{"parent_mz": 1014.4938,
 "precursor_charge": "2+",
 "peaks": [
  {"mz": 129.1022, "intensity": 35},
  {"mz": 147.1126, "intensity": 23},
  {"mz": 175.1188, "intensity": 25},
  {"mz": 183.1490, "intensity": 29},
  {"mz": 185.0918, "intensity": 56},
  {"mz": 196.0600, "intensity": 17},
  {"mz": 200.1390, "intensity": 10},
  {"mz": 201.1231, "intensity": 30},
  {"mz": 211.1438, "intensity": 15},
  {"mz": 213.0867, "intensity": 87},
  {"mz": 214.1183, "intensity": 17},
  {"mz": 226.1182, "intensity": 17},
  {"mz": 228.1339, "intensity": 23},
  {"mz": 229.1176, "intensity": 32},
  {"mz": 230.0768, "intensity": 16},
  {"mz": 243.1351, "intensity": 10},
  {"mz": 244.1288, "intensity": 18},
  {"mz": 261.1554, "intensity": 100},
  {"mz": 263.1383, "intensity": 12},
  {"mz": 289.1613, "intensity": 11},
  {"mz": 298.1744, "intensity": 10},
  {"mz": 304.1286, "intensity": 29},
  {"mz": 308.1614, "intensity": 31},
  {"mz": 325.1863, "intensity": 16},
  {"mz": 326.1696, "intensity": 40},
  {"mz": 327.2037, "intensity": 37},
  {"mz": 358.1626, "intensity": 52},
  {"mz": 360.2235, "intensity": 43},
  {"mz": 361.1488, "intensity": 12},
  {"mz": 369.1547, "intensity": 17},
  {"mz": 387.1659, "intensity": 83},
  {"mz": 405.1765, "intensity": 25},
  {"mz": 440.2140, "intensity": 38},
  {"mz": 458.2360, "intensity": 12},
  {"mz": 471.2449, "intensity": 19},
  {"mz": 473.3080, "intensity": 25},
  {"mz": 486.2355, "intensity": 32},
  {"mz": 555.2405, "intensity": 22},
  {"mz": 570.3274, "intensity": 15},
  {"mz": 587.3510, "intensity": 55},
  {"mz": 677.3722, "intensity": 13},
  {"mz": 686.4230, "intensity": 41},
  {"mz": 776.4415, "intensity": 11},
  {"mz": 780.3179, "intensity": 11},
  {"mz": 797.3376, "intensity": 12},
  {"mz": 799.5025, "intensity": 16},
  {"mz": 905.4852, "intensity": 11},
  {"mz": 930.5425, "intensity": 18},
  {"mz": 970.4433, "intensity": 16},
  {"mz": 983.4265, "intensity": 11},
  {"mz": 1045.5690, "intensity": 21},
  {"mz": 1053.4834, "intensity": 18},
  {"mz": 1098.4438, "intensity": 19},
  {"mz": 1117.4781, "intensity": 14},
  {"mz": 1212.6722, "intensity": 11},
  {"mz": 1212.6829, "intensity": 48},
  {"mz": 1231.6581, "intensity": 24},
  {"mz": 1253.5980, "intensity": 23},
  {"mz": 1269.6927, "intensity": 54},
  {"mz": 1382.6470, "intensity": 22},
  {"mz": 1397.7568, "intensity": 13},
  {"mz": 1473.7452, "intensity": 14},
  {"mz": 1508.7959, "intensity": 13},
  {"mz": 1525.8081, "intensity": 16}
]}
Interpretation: DPINDGGQWDMIVNLVNK
Confidence: high, 99%
Competing matches: nothing close
Modified residues: none | Chemical formula: C88H138N24O29S | Theoretical neutral mass: 2026.9782 Da | Precursor error: -2.6 ppm | Bond coverage: 14 of 17 | Order not fixed by the main ion series: D1-P2, G6-Q8
Peak identities: y1 (147.1126) | y2 (261.1554) | y3 (360.2235) | y4 (473.3080) | y5 (587.3510) | y6 (686.4230) | y7 (799.5025) | y8 (930.5425) | y9 (1045.5690) | y10 (1231.6581) | y13 (1473.7452) | b2 (213.0867) | b3 (326.1696) | b4 (440.2140) | b5 (555.2405) | b8 (797.3376) | b9 (983.4265) | b10 (1098.4438) | y1-H2O (129.1022) | y2-NH3 (244.1288) | y5-NH3 (570.3274) | b3-H2O (308.1614) | b8-NH3 (780.3179) | a2 (185.0918) | a3 (298.1744) | internal-PI-CO (183.1490) | internal-IN-CO (200.1390) | internal-PI (211.1438) | internal-VN (214.1183) | internal-IN (228.1339) | internal-ND (230.0768) | internal-PIN (325.1863) | internal-IVN (327.2037)

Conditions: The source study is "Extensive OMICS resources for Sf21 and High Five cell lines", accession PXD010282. The study's record names Spodoptera frugiperda and Trichoplusia ni. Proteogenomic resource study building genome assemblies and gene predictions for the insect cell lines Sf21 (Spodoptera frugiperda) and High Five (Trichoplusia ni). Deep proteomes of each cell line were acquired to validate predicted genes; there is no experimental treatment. Sample details: strain: Sf21; material: cells; extract: tryptic peptides, high pH reversed-phase prefractionated; method: MaxQuant Andromeda peak list, HCD FTMS. For digestion, trypsin was used. Charge deconvolution was applied to those fragments whose charge was readable.